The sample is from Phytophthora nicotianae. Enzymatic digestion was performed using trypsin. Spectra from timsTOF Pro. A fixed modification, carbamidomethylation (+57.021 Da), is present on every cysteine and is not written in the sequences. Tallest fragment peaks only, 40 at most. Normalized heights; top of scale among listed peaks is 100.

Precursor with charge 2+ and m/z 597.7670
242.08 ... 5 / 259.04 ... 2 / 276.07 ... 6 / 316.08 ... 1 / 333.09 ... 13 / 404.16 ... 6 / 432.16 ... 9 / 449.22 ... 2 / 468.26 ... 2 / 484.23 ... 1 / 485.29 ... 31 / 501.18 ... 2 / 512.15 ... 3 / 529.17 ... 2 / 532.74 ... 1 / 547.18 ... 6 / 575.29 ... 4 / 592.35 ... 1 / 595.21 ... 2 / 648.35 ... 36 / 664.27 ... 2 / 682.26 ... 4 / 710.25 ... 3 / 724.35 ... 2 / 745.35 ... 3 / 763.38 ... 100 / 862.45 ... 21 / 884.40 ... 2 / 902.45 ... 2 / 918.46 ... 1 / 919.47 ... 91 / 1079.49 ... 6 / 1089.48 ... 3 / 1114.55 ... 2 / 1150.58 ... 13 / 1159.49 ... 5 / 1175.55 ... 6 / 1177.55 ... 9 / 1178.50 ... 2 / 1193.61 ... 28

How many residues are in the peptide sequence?
Number of residues: 10.

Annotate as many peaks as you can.
763.38 -> y(6); 919.47 -> y(8); 648.35 -> y(5); 485.29 -> y(4); 862.45 -> y(7); 333.09 -> b(3); 432.16 -> b(4); 404.16 -> a(4); 1079.49 -> y(9); 547.18 -> b(5); 276.07 -> b(2); 682.26 -> a(6); 710.25 -> b(6); 468.26 -> y(4)-17; 902.45 -> y(8)-17; 529.17 -> b(5)-18

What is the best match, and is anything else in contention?
- DCGVDYPNVR: 0.99

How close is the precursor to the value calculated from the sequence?
The expected m/z is 597.7640, making the error +5.0 ppm.

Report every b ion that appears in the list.
b2, b3, b4, b5 and b6.

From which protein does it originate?
Calcium-transporting ATPase (AM587_10007130, A0A0W8DZR8), residues 501 to 510 (other genes whose proteins hold it: 2).

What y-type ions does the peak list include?
y4, y5, y6, y7, y8 and y9.